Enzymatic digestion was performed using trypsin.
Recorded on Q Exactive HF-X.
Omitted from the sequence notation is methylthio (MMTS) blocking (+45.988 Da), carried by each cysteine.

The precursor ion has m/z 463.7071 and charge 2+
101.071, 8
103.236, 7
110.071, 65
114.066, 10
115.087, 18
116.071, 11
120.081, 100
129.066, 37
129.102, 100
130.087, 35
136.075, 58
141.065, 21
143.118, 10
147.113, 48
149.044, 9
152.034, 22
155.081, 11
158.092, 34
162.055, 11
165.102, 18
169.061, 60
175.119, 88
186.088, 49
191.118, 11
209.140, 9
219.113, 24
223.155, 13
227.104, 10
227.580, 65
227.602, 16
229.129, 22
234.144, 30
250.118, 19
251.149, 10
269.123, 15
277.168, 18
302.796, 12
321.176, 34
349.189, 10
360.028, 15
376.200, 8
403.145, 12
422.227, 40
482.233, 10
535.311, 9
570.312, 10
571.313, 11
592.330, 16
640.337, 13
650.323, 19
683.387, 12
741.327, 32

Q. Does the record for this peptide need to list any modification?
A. Negative.

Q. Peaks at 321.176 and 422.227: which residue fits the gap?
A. The gap amounts to 101.051; the matching residue is threonine (T) at residue mass 101.048.

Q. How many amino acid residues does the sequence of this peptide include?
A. 9 residues in total.

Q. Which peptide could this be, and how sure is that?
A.
1) GQCGITSSK 99%

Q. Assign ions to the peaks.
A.
101.071  Imm-Q
129.102  y1-H2O
130.087  y1-NH3
147.113  y1
158.092  a2
169.061  b2-NH3
186.088  b2
234.144  y2
321.176  y3
422.227  y4
535.311  y5
592.330  y6
741.327  y7

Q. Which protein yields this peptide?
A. Tetraspanin-3 (TSPAN3, O60637), residues 2 to 10.

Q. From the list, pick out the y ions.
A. y1, y2, y3, y4, y5, y6 and y7.

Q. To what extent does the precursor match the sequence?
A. The deviation from the calculated m/z of 463.7071 is -0.1 ppm.

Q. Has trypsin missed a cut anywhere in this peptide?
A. Zero missed sites.